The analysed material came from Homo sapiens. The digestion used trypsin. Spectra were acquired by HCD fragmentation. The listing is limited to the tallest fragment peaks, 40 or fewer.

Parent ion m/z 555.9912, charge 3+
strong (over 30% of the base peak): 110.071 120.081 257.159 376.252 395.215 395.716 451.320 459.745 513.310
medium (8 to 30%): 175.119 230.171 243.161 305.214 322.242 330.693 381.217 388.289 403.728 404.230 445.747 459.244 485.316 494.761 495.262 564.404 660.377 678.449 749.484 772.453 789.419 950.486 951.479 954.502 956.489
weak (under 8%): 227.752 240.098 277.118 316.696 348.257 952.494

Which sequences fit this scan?
(+304.21)-AHFEQANIK(+304.21)
Reliability: high

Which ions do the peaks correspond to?
110.071	Imm-H
120.081	Imm-F
257.159	b2²⁺
277.118	internal-FE
305.214	whole tag
330.693	b3²⁺
348.257	a1
376.252	b1
395.215	b4²⁺
395.716	b4²⁺ M+1
451.320	y1
459.244	b5²⁺
485.316	a2
494.761	b6²⁺
495.262	b6²⁺ M+1
513.310	b2
564.404	y2
660.377	b3
678.449	y3
749.484	y4
789.419	b4